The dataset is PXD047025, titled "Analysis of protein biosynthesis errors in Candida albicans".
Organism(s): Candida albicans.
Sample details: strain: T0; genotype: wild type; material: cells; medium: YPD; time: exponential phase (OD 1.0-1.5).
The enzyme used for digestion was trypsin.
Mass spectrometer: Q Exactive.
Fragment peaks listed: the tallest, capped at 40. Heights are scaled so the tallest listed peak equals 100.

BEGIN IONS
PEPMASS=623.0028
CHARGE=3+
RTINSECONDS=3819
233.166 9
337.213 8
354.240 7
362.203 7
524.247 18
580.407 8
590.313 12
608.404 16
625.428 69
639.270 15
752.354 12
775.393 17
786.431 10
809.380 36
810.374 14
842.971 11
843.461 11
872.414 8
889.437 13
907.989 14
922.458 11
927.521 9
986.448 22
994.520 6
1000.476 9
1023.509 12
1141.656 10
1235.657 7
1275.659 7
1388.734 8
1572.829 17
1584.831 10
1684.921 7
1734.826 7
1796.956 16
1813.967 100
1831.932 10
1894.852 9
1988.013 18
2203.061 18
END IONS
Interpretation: KLPTIYQTLGLDYGER [good]
Modified residues: none
Calculated mass: 1865.9887 Da
Neutral mass: 1865.987 Da
Order not fixed by the main ion series: K1-Q7, Y13-R16
Peak identities: 524.247 y4; 639.270 y5; 752.354 y6; 809.380 y7; 922.458 y8; 1023.509 y9; 927.521 b8-H2O